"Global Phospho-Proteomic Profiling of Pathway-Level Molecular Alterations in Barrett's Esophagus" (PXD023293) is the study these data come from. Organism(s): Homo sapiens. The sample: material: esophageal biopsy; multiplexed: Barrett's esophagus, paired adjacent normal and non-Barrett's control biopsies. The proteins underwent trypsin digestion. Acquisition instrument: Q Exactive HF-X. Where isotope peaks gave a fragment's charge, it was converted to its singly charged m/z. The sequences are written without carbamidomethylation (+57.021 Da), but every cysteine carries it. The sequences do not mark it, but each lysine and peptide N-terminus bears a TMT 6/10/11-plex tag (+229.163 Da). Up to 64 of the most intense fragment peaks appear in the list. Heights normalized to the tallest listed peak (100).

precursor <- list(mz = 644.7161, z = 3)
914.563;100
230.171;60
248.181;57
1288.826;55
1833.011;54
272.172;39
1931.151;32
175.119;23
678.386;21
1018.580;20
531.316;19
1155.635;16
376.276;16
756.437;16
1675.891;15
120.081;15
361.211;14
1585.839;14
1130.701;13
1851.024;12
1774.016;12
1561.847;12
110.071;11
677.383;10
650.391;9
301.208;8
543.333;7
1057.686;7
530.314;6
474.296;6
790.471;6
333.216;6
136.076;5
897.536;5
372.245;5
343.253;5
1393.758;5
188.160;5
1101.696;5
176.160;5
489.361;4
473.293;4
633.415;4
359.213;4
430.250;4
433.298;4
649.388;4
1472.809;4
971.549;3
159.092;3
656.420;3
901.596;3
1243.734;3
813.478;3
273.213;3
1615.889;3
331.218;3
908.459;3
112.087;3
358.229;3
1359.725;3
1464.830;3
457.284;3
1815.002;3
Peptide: AATGFLLDPVKGER
Probability correct: 99%
Close rivals: nothing close
Chemical formula: C82[13C]8H148N20[15N]2O24; Calculated monoisotopic mass: 1931.1246 Da; Precursor mass error: +1.0 ppm; Cleavage: one end was not made by the enzyme
Fragment ions:
914.563;100 [y6]
230.171;60 [cleaved tag]
248.181;57 [n/a]
1288.826;55 [n/a]
1833.011;54 [n/a]
272.172;39 [n/a]
1931.151;32 [n/a]
175.119;23 [y1]
678.386;21 [n/a]
1018.580;20 [b8]
531.316;19 [n/a]
1155.635;16 [n/a]
376.276;16 [n/a]
756.437;16 [n/a]
1675.891;15 [n/a]
120.081;15 [immonium F]
361.211;14 [n/a]
1585.839;14 [n/a]
1130.701;13 [n/a]
1851.024;12 [n/a]
1774.016;12 [n/a]
1561.847;12 [n/a]
110.071;11 [n/a]
677.383;10 [b5]
650.391;9 [n/a]
301.208;8 [b1]
543.333;7 [n/a]
1057.686;7 [n/a]
530.314;6 [b4]
474.296;6 [n/a]
790.471;6 [b6]
333.216;6 [n/a]
136.076;5 [n/a]
897.536;5 [y6-17]
372.245;5 [b2]
343.253;5 [n/a]
1393.758;5 [n/a]
188.160;5 [n/a]
1101.696;5 [n/a]
176.160;5 [n/a]
489.361;4 [n/a]
473.293;4 [b3]
633.415;4 [n/a]
359.213;4 [n/a]
430.250;4 [n/a]
433.298;4 [n/a]
649.388;4 [a5]
1472.809;4 [n/a]
971.549;3 [n/a]
159.092;3 [n/a]
656.420;3 [n/a]
901.596;3 [n/a]
1243.734;3 [n/a]
813.478;3 [n/a]
273.213;3 [a1]
1615.889;3 [n/a]
331.218;3 [n/a]
908.459;3 [n/a]
112.087;3 [immonium R-17]
358.229;3 [n/a]
1359.725;3 [n/a]
1464.830;3 [n/a]
457.284;3 [n/a]
1815.002;3 [n/a]